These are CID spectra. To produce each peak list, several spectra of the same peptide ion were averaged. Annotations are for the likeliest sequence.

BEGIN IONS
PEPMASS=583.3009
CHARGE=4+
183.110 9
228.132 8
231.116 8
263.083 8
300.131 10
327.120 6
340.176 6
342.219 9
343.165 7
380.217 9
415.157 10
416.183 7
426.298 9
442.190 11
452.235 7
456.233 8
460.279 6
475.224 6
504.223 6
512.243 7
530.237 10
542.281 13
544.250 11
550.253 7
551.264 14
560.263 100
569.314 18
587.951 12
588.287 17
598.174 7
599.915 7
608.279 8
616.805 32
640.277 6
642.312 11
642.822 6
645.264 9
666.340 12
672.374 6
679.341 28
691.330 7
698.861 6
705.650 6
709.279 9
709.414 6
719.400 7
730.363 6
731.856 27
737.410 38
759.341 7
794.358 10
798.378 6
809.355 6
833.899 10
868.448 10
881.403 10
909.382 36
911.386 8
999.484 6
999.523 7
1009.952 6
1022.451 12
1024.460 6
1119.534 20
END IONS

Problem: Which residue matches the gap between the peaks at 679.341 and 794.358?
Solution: The residue mass of aspartate (D) is 115.027, which matches the gap of 115.017.

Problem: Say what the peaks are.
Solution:
228.132	b3
231.116	int. MV
263.083	int. MM
300.131	int. PAM
340.176	y5++
415.157	int. DPAM
530.237	int. PAMMV
542.281	y4
551.264	y9-H2O++
560.263	y9++
569.314	b6
587.951	y15+++
588.287	y15+++ iso1
608.279	y10-NH3++
616.805	y10++
666.340	y11++
679.341	y5
709.279	int. PIDDHM
709.414	a8
719.400	b8-H2O
731.856	y12++
737.410	b8
794.358	y6
868.448	b9
881.403	y15++
909.382	y7
999.484	b10
1022.451	y8
1119.534	y9

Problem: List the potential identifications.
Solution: GGIILDPAMMVLPIDDHMVHR (confidence 99%)